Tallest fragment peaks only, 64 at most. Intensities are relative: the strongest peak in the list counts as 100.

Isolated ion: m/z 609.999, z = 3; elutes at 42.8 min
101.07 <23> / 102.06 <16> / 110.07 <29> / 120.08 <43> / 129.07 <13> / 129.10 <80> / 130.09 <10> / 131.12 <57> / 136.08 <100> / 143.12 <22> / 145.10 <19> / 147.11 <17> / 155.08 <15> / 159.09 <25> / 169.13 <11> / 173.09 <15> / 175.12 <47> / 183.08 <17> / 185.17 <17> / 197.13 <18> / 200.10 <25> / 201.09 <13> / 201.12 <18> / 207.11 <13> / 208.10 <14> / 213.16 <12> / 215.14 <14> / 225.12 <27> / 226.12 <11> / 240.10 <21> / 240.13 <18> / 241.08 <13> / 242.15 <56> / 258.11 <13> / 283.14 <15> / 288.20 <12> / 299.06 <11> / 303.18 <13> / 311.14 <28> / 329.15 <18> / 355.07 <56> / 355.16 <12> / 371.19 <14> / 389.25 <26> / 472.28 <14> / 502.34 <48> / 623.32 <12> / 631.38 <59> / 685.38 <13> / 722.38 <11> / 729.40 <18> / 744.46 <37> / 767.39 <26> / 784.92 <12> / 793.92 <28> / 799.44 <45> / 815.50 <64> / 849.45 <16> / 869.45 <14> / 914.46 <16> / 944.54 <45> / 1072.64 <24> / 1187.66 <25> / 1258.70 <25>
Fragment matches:
175.12: y1
288.20: y2
389.25: y3
502.34: y4
631.38: y5
744.46: y6
815.50: y7
944.54: y8
1072.64: y9
1187.66: y10
1258.70: y11
729.40: y13^2
793.92: y14^2
242.15: b2
371.19: b3
685.38: y12-17^2
784.92: y14-18^2
849.45: y15-17^2
225.12: b2-17
623.32: b6-18
311.14: int(QEA-18)
329.15: int(QEA)
101.07: immonium Q
102.06: immonium E
Leading candidate: LQEAQADKEALELTLR
Match confidence: 0.99
Formula: C78H134N22O28
Matched intensity: 43%
Bonds covered: 13 of 15
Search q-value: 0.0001
Protein match: Ras-related protein Rab-44 (RAB44, Q7Z6P3)
Species: Homo sapiens

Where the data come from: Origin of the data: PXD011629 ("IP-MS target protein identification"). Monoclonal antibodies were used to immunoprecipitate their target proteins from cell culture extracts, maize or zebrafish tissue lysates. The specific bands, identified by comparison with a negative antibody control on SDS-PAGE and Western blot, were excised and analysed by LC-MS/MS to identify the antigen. The sample: material: SDS-PAGE gel band of immunoprecipitate; treatment: immunoprecipitation with monoclonal antibody; extract: antibody pull-down, in-gel digest. The proteins were cleaved with trypsin. Fragmentation | HCD.